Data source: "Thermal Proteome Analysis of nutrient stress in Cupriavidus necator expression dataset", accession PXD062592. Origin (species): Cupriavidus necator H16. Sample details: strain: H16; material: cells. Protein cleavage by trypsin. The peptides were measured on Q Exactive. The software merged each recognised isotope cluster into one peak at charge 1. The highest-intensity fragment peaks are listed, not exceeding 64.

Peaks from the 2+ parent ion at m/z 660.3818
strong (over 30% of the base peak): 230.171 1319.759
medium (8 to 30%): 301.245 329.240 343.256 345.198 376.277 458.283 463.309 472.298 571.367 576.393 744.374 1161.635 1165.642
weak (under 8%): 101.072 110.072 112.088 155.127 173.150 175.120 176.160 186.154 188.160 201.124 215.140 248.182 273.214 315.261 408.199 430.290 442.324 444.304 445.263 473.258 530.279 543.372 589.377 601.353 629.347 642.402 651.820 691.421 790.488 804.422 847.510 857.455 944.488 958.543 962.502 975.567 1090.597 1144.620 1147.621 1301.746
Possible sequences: {"[TMT6plex]-DQGVDLSK[TMT6plex]": "firm, 99%"}
PTMs: a TMT 6/10/11-plex tag on the N-terminus and a TMT 6/10/11-plex tag on K8
Theoretical neutral mass: 1318.7498 Da
Precursor mass error: -0.6 ppm
Matched intensity: 58%
Organism: Cupriavidus necator
Neutral mass: 1318.749 Da
Order not fixed by the main ion series: none
Explained peaks: {"precursor": 1319.759, "whole tag": 230.171, "b5": 744.374, "y3": 576.393, "b1": 345.198, "y1": 376.277, "y2": 463.309, "y4": 691.421, "b3": 530.279, "b2": 473.258, "y6": 847.510, "b6": 857.455, "b4": 629.347, "a4": 601.353, "y7": 975.567, "y7-NH3": 958.543, "b7": 944.488, "a2": 445.263, "y5": 790.488, "Q immonium": 101.072}